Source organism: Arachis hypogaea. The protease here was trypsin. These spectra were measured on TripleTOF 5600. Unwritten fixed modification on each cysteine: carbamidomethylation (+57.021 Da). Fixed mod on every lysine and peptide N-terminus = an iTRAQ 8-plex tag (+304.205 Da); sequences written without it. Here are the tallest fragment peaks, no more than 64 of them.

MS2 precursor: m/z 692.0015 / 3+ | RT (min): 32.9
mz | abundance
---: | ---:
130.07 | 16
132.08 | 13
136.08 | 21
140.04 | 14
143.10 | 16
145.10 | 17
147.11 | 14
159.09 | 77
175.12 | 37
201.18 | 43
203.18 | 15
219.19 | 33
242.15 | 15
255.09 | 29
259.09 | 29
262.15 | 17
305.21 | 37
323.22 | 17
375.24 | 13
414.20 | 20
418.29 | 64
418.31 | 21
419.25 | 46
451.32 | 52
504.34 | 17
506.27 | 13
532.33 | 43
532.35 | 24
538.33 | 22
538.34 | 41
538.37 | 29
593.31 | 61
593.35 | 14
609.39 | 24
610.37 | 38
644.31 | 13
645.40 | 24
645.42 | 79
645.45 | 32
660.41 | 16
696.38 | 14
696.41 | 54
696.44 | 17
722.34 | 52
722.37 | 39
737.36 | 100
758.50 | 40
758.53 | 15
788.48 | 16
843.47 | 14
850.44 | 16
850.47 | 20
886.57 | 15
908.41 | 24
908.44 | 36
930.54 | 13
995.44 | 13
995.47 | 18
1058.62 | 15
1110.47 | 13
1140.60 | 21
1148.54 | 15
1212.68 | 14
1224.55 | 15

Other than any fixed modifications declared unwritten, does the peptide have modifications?
Yes. The peptide carries the following: deamidation on N3.

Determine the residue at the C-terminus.
Arginine, symbol R.

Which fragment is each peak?
175.12,y1+
262.15,y2+
375.24,y3+
506.27,y4+
593.31,y5+
722.34,y6+
908.44,y7+
995.47,y8+
1110.47,y9+
1224.55,y10+
737.36,b4+
850.44,b5+
1148.54,b8-H2O+
159.09,W immonium
305.21,cleaved tag

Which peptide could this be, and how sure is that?
TTN(deam)DINDSWESMISR
Estimated confidence: high
Not ruled out: none close

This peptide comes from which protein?
Alpha-galactosidase (Ahy_A04g018690, A0A445DEB0), residues 225 to 239.

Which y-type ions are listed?
y1, y2, y3, y4, y5, y6, y7, y8, y9 and y10.